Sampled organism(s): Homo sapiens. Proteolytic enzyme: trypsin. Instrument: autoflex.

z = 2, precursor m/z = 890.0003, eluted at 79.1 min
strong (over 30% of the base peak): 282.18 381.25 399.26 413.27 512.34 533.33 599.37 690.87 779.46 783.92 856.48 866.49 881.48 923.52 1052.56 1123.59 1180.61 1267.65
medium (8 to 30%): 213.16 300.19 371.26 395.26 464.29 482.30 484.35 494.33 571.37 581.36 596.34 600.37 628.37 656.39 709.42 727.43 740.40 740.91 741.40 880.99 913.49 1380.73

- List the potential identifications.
  LVSVLSGAEGSFVSSLVK
Probability correct: 99%

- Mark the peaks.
  y(5)+ at 533.33 | y(7)+ at 779.46 | y(8)+ at 866.49 | y(9)+ at 923.52 | y(10)+ at 1052.56 | y(11)+ at 1123.59 | y(12)+ at 1180.61 | y(13)+ at 1267.65 | y(14)+ at 1380.73 | y(14)++ at 690.87 | y(15)++ at 740.40 | y(16)++ at 783.92 | b(2)+ at 213.16 | b(3)+ at 300.19 | b(4)+ at 399.26 | b(5)+ at 512.34 | b(6)+ at 599.37 | b(7)+ at 656.39 | b(8)+ at 727.43 | b(9)+ at 856.48 | b(10)+ at 913.49 | b(3)-H2O+ at 282.18 | b(4)-H2O+ at 381.25 | b(5)-H2O+ at 494.33 | b(6)-H2O+ at 581.36 | b(8)-H2O+ at 709.42 | a(4)+ at 371.26 | a(5)+ at 484.35 | a(6)+ at 571.37 | p-H2O++ at 880.99 | p-NH3++ at 881.48 | y(15)++ isotope at 740.91 | y(15)++ 2nd isotope at 741.40

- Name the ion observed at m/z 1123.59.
  Peak at m/z 1123.59, assigned y(11)+: the last 11 residues (AEGSFVSSLVK), charge 1+.

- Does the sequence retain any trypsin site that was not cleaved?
  There are none.

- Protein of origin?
  Regenerating islet-derived protein 3-alpha (REG3A, Q06141), residues 76 to 93.

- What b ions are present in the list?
  b2, b3, b4, b5, b6, b7, b8, b9 and b10.